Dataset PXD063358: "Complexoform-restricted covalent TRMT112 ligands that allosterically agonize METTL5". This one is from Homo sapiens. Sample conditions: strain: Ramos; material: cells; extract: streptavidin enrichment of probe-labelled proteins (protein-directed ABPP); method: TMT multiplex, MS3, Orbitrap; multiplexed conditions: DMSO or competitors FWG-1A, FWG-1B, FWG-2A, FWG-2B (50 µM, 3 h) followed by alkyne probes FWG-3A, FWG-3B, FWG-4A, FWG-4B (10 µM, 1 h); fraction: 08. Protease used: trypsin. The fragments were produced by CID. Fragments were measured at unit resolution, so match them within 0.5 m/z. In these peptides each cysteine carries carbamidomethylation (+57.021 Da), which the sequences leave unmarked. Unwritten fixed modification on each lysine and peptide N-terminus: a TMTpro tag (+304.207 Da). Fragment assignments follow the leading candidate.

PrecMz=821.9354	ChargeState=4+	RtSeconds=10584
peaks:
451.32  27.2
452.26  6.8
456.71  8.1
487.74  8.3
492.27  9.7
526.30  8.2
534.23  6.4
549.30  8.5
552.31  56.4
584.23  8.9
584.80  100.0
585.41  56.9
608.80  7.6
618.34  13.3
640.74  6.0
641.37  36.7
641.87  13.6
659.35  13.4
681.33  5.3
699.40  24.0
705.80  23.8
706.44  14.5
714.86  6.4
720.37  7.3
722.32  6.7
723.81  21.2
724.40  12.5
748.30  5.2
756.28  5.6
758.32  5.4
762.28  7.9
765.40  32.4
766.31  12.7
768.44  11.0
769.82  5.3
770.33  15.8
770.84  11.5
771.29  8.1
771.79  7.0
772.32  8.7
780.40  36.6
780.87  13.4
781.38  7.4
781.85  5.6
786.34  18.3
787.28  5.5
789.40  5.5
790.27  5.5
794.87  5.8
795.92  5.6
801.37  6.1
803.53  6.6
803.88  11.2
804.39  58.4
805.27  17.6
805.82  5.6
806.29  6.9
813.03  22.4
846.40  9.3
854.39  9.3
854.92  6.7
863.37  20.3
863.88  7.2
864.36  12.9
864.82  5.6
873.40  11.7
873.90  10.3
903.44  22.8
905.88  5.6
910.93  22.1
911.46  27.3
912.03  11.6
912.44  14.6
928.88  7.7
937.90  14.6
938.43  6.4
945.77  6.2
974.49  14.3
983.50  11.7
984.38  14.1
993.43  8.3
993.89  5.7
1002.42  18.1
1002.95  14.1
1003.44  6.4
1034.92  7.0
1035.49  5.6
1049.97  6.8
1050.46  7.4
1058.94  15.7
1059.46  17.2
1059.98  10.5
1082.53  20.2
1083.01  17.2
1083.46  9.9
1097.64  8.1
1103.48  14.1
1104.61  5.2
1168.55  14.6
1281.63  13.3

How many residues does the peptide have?
24 amino acid residues.

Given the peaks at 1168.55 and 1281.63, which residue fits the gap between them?
gap=113.08; residue=leucine or isoleucine (L/I); residue mass=113.08

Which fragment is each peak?
451.32 y1
487.74 y6++
552.31 y2
584.80 b8++
608.80 y8++
618.34 b3
641.37 b9++
659.35 y9++
681.33 y3-H2O
699.40 y3
723.81 y10++
765.40 b4
766.31 b4 iso1
780.40 y11++
846.40 y4
863.37 b13++
873.40 y13++
903.44 y5
937.90 y14++
974.49 y6
983.50 b6
984.38 b15++
1002.42 y15++
1058.94 y16++
1097.64 b7
1103.48 y7
1104.61 y7 iso1
1168.55 b8
1281.63 b9

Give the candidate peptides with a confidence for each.
ELAFFANALEEVSIETIEAGFM[Oxidation]TK - 99%

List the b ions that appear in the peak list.
b3, b4, b6, b7, b8, b9, b13 and b15.